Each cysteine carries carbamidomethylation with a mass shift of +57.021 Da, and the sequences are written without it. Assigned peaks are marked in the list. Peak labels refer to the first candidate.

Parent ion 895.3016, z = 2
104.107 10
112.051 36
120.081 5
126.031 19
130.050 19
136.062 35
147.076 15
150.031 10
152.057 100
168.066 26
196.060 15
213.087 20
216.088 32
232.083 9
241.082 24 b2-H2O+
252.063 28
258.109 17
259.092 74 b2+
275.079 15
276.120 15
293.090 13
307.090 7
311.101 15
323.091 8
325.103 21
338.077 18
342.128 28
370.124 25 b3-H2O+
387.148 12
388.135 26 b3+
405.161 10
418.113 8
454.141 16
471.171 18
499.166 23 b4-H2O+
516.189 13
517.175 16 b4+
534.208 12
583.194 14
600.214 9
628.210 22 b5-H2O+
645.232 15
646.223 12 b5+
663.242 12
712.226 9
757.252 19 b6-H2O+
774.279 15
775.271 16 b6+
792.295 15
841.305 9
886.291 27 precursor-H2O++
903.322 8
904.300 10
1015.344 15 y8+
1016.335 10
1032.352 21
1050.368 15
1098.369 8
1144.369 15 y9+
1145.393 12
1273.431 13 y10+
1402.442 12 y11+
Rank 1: EEEEEEDDGNEET(+79.97)R 60%
Measured neutral mass: 1788.589 Da

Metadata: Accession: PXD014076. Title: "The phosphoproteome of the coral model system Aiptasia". Organism of origin: Exaiptasia diaphana. Urea lysis, FASP trypsin/Lys-C digestion, high pH reversed-phase fractionation, TiO2 phosphopeptide enrichment, nanoLC on C18 with Q Exactive HF (DDA) or Orbitrap Fusion Lumos (DIA). Sample details: material: whole anemones; extract: TiO2 phosphopeptide enrichment after high pH fractionation. Digestion was done with trypsin. Note that fragments of known charge are reported as if singly charged.